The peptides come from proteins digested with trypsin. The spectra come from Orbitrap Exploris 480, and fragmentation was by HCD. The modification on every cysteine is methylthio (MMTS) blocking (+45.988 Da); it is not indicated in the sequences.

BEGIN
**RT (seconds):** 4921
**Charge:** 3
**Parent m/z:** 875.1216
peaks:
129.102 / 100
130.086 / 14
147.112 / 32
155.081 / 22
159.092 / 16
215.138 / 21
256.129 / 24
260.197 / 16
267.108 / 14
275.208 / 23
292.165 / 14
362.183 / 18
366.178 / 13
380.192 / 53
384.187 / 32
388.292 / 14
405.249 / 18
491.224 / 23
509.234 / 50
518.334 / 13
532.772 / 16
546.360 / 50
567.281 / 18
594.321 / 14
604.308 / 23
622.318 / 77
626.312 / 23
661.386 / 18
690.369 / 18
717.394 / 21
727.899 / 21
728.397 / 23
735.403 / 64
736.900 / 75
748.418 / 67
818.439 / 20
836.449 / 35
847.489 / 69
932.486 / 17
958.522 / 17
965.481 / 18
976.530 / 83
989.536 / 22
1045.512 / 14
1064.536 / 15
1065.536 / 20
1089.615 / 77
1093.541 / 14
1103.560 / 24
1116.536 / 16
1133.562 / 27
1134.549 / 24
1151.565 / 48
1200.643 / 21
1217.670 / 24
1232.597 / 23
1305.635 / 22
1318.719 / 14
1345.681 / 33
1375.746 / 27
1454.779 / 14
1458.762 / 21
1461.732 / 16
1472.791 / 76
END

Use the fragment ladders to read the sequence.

The precursor ion (m/z 875.1216, charge 3+) has a neutral mass of 2622.343 Da.

y ions in order from the C-terminus, measured from water plus a proton (19.018):
y1 147.112: +128.094 = K
y2 275.208: +128.096 = K
y3 388.292: +113.084 = L/I
y5 546.360: +158.068 = a mass that would fit A + S, or G + T
y6 661.386: +115.026 = D
y7 748.418: +87.032 = S
y8 847.489: +99.071 = V
y9 976.530: +129.041 = E
y10 1089.615: +113.085 = L/I
y11 1217.670: +128.055 = Q
y12 1318.719: +101.049 = T
y13 1375.746: +57.027 = G
y14 1472.791: +97.045 = P
Gap between the last y ion and the whole peptide (MH+): 1150.56 = a gap, left open

b series, read from the N-terminus, beginning at a proton (1.007):
b ion 380.192: +379.185 = a gap, left open
b ion 509.234: +129.042 = E
b ion 622.318: +113.084 = L/I
b ion 735.403: +113.085 = L/I
b ion 836.449: +101.046 = T
b ion 1064.536: +228.087 = a mass that would fit M + P, or N + N
b ion 1151.565: +87.029 = S
b ion 1305.635: +154.070 = a mass that would fit G + P

Result: [379.185]ELLT[228.087]SPGTQLEVSD[158.068]LKK, incomplete where a mass is shown. I and L are not distinguished.

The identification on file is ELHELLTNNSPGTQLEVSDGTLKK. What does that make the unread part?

The gap of 379.185 is ELH, calculated 379.186.
The gap of 228.087 is NN, calculated 228.086.
The gap of 158.068 is GT, calculated 158.069.
Whole peptide: calculated 2622.350 Da, measured 2622.343.

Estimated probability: 99%
Peak identities:
129.102,y1-H2O
976.530,y9
1089.615,y10
622.318,b5
1472.791,y14
736.900,y14 2+
847.489,y8
748.418,y7
735.403,b6
380.192,b3
509.234,b4
546.360,y5
1151.565,b10
836.449,b7
384.187,internal PGTQ
147.112,y1
1133.562,b10-H2O
1375.746,y13
1217.670,y11
256.129,internal PGT
1134.549,b10-NH3
275.208,y2
604.308,b5-H2O
626.312,internal PGTQLE
491.224,b4-H2O
728.397,y14-H2O 2+ isotope
155.081,internal PG
1305.635,b12
717.394,b6-H2O
215.138,a2
727.899,y14-H2O 2+
1200.643,y11-NH3
818.439,b7-H2O
1065.536,b9 isotope
362.183,b3-H2O
661.386,y6
567.281,b10-H2O 2+
958.522,y9-H2O
932.486,b8-H2O
532.772,b9 2+
1064.536,b9
267.108,internal HE
388.292,y3
1318.719,y12
1454.779,y14-H2O
594.321,a5
130.086,y1-NH3